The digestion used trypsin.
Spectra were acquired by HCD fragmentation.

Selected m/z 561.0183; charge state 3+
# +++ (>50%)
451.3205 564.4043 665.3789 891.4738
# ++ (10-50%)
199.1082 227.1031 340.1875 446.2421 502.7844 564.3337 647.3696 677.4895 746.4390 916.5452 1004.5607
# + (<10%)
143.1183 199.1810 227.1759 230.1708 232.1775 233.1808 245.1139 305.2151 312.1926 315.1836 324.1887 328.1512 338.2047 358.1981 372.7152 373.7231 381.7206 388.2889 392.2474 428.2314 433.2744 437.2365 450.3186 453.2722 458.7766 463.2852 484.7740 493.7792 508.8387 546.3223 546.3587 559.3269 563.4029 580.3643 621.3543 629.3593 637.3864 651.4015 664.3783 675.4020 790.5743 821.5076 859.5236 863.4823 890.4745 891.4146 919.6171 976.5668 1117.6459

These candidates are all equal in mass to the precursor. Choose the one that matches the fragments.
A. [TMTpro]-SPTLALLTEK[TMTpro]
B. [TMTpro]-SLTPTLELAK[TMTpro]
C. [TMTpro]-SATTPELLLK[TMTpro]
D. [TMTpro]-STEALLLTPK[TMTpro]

Candidate C. Looking at matched b and y ions, we get 4 for A, 2 for B, 13 for C and 2 for D.

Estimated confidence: confident
Peaks accounted for: {"451.3205": "y1", "564.4043": "y2", "677.4895": "y3", "790.5743": "y4", "919.6171": "y5", "508.8387": "y6²⁺", "392.2474": "b1", "463.2852": "b2", "564.3337": "b3", "665.3789": "b4", "891.4738": "b6", "1004.5607": "b7", "1117.6459": "b8", "546.3223": "b3-H2O", "647.3696": "b4-H2O", "637.3864": "a4", "863.4823": "a6", "976.5668": "a7", "199.1082": "int. TP", "199.1810": "int. LL-CO", "227.1031": "int. PE", "227.1759": "int. LL", "328.1512": "int. TPE", "340.1875": "int. PEL", "453.2722": "int. PELL", "305.2151": "whole tag"}